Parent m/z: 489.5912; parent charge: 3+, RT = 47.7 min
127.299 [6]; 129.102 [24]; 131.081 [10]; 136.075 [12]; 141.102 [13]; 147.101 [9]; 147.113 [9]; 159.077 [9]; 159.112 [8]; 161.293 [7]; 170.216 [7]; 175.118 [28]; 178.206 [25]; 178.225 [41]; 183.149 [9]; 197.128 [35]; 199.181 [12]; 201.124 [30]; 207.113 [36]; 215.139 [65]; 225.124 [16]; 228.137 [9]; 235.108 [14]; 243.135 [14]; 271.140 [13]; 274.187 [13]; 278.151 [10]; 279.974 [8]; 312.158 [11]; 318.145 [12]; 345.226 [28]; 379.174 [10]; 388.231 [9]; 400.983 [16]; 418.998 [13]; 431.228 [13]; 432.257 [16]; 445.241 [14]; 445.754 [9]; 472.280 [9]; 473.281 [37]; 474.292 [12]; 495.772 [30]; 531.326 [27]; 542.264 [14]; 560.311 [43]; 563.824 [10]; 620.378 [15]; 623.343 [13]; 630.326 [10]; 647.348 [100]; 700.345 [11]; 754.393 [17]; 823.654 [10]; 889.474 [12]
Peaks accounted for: 175.118 y1; 274.187 y2; 345.226 y3; 473.281 y4; 560.311 y5; 647.348 y6; 889.474 y7; 445.241 y7++; 495.772 y8++; 243.135 b2; 630.326 y6-NH3; 225.124 b2-H2O; 312.158 b3-H2O; 215.139 a2; 201.124 internal LS; 207.113 internal SF-CO; 235.108 internal SF
Best match: ELSFTK[+114.0429]SSQAVR, 0.99
Molecular formula: C62H103N19O22; Calculated monoisotopic mass: 1465.7525 Da; Matched intensity: 49%; Protein: E3 ubiquitin-protein ligase TRIM47 (TRIM47, Q96LD4); Organism: Homo sapiens; Observed mass: 1465.752 Da; Residues whose order the peaks leave open: E1-L2, S3-F4

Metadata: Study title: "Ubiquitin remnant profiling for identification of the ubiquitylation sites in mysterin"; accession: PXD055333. Species sampled: Homo sapiens. The sample: strain: HEK293T; material: cells; genotype: mysterin wild type overexpression; extract: K-ε-GG ubiquitin remnant peptide enrichment. Protease used: trypsin. These are HCD spectra acquired on Orbitrap Fusion Lumos.